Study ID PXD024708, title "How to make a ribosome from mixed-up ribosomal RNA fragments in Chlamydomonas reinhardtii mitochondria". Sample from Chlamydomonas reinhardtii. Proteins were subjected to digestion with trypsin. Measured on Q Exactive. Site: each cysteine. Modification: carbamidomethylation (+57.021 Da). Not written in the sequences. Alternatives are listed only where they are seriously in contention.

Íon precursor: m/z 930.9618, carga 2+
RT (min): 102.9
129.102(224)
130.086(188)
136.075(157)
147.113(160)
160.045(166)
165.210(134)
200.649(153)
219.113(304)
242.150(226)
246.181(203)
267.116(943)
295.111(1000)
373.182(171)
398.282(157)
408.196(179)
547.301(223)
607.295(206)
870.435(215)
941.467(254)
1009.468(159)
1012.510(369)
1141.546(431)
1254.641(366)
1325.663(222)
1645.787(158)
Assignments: y1-H2O = 129.102 | y1-NH3 = 130.086 | Imm-Y = 136.075 | y1 = 147.113 | internal-LQ = 242.150 | y2 = 246.181 | a2 = 267.116 | b2 = 295.111 | b3 = 408.196 | y5 = 547.301 | b5 = 607.295 | y8 = 870.435 | y9 = 941.467 | y10 = 1012.510 | y11 = 1141.546 | y12 = 1254.641 | y13 = 1325.663
Assignment: YMLQALEAAHADATEVK
ID confidence: 0.99
Elemental formula: C81H129N21O27S | Calculated mass: 1859.9087 Da | Share of listed intensity explained: 80% | Measured neutral mass: 1859.909 Da | Order not shown by the fragments: Y1-M2, H10-D12, A13-E15